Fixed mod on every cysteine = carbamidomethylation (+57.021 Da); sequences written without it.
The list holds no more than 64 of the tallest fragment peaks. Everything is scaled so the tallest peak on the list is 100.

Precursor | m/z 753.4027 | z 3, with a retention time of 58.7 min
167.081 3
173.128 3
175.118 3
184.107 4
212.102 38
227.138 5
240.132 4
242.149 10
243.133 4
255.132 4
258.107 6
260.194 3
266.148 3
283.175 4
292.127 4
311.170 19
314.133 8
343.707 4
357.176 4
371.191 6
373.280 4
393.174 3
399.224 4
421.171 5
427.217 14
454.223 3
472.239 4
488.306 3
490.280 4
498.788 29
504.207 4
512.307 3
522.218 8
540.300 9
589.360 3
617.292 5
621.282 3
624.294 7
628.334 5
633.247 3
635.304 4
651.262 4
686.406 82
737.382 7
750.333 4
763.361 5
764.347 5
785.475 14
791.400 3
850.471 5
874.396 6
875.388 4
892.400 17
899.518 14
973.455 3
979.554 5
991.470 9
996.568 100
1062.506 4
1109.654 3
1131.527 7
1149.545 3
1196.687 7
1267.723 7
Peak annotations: y2 260.19, y3 373.28, y4 488.31, y5 589.36, y6 686.41, y6++ 343.71, y7 785.48, y8 899.52, y9 996.57, y9++ 498.79, y10 1109.65, y11 1196.69, y12 1267.72, b3 242.15, b4 371.19, b5 472.24, b6 635.30, b7 763.36, b8 892.40, b9 991.47, b10 1062.51, b11 1149.55, y9-NH3++ 490.28, b5-H2O 454.22, b6-H2O 617.29, b8-H2O 874.40, b9-H2O 973.46, b11-H2O 1131.53, int(PN-CO) 184.11, int(PN) 212.10, int(IE) 243.13, int(QE) 258.11, int(YQ) 292.13, int(PNV) 311.17, int(PTD) 314.13, int(QEV) 357.18, int(TYQ) 393.17, int(YQE) 421.17, int(PTDL) 427.22, int(ETYQ) 522.22, int(PTDLL) 540.30, int(PNVPTD) 624.29
Match: GAIETYQEVASLPNVPTDLLK 99%
Modified residues: none | Elemental formula: C101H164N24O34 | Mass error: +0.9 ppm | Share of listed intensity explained: 85% | Backbone bonds with an ion: 17 of 20 | Measured neutral mass: 2257.186 Da

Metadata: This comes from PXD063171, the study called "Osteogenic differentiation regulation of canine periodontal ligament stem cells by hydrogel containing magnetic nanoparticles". The biological material was derived from Canis lupus lupus. The sample: material: periodontal ligament stem cells. Digestion of the proteins employed trypsin. Note that the instrument was Q Exactive.